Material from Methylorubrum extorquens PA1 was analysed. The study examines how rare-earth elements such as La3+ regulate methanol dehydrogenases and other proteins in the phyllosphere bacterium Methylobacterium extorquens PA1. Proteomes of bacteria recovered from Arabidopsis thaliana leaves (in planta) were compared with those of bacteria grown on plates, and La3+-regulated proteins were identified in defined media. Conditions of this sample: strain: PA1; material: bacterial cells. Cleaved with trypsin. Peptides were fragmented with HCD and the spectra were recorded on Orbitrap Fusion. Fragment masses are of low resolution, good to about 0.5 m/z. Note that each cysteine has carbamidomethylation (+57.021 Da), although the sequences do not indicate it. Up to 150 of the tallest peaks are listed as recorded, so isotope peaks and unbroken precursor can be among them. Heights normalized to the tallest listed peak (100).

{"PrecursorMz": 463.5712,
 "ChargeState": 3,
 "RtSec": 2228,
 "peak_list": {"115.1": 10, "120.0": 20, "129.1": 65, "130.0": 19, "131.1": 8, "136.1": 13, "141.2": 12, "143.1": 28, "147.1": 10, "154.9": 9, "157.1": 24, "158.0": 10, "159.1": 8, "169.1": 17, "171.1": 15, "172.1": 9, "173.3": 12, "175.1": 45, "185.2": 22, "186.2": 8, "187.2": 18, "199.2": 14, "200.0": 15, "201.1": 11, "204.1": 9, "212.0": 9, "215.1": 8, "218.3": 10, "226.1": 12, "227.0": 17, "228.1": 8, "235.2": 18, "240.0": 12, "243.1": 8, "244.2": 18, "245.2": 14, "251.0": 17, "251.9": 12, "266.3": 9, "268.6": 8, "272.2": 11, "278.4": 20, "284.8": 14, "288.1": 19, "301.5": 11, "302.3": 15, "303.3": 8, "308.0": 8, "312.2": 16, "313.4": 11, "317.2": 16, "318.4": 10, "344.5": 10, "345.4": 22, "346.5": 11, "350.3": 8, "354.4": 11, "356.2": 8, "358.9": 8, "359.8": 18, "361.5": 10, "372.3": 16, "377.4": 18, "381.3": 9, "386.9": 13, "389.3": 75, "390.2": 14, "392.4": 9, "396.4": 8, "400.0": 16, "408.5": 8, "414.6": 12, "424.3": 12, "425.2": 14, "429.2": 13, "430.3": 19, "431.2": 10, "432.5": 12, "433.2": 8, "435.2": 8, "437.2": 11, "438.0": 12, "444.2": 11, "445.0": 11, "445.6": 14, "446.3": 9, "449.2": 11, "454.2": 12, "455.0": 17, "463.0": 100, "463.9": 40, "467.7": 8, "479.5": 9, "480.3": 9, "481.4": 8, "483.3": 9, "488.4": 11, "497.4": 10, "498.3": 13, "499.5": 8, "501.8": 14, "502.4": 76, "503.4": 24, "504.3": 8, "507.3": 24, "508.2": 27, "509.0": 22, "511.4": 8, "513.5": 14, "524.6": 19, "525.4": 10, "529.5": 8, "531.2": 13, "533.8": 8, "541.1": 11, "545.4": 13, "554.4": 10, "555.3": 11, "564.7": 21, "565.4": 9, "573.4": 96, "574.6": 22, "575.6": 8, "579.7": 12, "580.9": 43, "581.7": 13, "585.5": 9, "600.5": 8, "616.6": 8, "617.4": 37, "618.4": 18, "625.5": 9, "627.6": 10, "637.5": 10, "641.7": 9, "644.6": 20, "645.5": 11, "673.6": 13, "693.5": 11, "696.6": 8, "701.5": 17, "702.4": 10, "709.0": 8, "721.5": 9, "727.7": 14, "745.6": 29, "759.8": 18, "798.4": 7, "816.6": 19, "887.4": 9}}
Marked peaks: y1 at 175.1; b2 at 244.2; y3 at 389.3; y3 isotope at 390.2; b4 at 488.4; y4 at 502.4; y4 isotope at 503.4; y5 at 573.4; y5 isotope at 574.6; b5 at 617.4; b5 isotope at 618.4; y6 at 644.6; y6 isotope at 645.5; y7 at 701.5; y7 isotope at 702.4; b7 at 745.6; b8-H2O at 798.4; b9 at 887.4
Call: KDEDEAGAALTLR
Confidence in the match: near certain, 99%
Mods: none
Elemental formula: C57H97N17O23
Calculated mass: 1387.6943 Da
Explained intensity: 23%
Bond coverage: 9 of 12
Source protein: Probable cytosol aminopeptidase (pepA, A9VXD6)
Location: 147-159
Taxon: Methylorubrum extorquens